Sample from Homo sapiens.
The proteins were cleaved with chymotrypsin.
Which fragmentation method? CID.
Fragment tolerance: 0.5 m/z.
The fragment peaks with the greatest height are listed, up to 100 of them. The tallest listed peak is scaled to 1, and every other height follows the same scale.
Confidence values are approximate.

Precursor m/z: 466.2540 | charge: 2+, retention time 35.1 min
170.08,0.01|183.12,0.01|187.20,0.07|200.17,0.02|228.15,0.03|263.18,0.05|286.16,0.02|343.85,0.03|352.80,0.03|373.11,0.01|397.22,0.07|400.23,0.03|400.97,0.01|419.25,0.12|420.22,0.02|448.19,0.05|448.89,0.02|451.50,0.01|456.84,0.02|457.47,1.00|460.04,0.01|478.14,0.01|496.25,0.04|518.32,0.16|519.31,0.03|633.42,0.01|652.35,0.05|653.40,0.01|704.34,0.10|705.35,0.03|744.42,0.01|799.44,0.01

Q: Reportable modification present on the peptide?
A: No, nothing to report.

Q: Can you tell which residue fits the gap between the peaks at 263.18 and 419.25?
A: The gap is 156.07, which matches arginine (R), residue mass 156.10.

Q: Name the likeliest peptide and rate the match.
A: {"QVGEVRPF": "confident"}

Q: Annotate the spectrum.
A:
y2	263.18
y3	419.25
y4	518.32
y6	704.34
y6++	352.80
b2	228.15
b4-NH3	397.22
b5-NH3	496.25
b6-NH3	652.35
a2	200.17
p-H2O++	457.47
y3 iso1	420.22
y4 iso1	519.31
b6-NH3 iso1	653.40
y6 iso1	705.35

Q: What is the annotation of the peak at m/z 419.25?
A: m/z: 419.25 | Ion: y3 | Description: the last 3 residues (RPF), charge 1+

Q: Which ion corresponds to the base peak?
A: Ion p-H2O++ is the peak at m/z 457.47: the whole peptide after loss of water.